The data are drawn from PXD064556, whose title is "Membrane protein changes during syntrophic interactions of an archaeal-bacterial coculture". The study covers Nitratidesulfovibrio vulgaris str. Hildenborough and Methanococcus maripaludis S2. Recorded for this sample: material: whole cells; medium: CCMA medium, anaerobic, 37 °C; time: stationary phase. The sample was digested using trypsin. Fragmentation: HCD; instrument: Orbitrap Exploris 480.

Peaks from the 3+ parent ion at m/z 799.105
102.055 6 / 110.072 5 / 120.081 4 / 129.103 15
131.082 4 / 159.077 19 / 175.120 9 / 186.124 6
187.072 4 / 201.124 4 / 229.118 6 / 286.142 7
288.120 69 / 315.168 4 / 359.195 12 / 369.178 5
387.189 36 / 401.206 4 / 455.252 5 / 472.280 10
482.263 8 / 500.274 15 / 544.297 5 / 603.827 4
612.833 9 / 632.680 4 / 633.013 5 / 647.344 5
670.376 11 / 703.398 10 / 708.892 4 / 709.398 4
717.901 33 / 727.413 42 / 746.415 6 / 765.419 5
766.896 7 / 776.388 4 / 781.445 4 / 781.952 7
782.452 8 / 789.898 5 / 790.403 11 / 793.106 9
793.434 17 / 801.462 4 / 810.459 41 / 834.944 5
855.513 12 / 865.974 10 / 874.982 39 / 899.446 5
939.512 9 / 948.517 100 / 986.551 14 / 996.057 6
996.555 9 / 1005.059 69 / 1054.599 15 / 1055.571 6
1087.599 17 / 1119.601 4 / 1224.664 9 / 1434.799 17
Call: TGEVLFEGKPIHTMKPNEIVR
Est. probability: 99%
Elemental formula: C107H175N29O31S
Monoisotopic mass: 2394.2730 Da
Backbone bonds with an ion: 15 of 20
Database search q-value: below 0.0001
From protein: High-affinity branched-chain amino acid ABC transporter ATP-binding protein (DVU_0551, Q72EM6)
Species: Nitratidesulfovibrio vulgaris
Measured neutral mass: 2394.293 Da
Peak assignments:
102.055 6 immonium E / 110.072 5 immonium H / 120.081 4 immonium F / 129.103 15 ?
131.082 4 a2 / 159.077 19 b2 / 175.120 9 y1 / 186.124 6 int GK
187.072 4 int GE / 201.124 4 int EV-CO / 229.118 6 int EV / 286.142 7 int GEV
288.120 69 b3 / 315.168 4 int EGK / 359.195 12 a4 / 369.178 5 b4-H2O
387.189 36 b4 / 401.206 4 ? / 455.252 5 ? / 472.280 10 a5
482.263 8 b5-H2O / 500.274 15 b5 / 544.297 5 y9^2+ / 603.827 4 y10-H2O^2+
612.833 9 y10^2+ / 632.680 4 ? / 633.013 5 ? / 647.344 5 b6
670.376 11 ? / 703.398 10 y18^3+ / 708.892 4 y12-H2O^2+ / 709.398 4 y6-H2O
717.901 33 y12^2+ / 727.413 42 y6 / 746.415 6 y19^3+ / 765.419 5 y20^3+
766.896 7 ? / 776.388 4 b7 / 781.445 4 ? / 781.952 7 y13^2+
782.452 8 y13^2+ iso1 / 789.898 5 ? / 790.403 11 ? / 793.106 9 precursor-H2O^3+
793.434 17 precursor-NH3^3+ / 801.462 4 y14-H2O^2+ / 810.459 41 y14^2+ / 834.944 5 b15^2+
855.513 12 y7 / 865.974 10 y15-H2O^2+ / 874.982 39 y15^2+ / 899.446 5 ?
939.512 9 y16-H2O^2+ / 948.517 100 y16^2+ / 986.551 14 y8 / 996.057 6 y17-H2O^2+
996.555 9 y17-NH3^2+ / 1005.059 69 y17^2+ / 1054.599 15 y18^2+ / 1055.571 6 ?
1087.599 17 y9 / 1119.601 4 ? / 1224.664 9 y10 / 1434.799 17 y12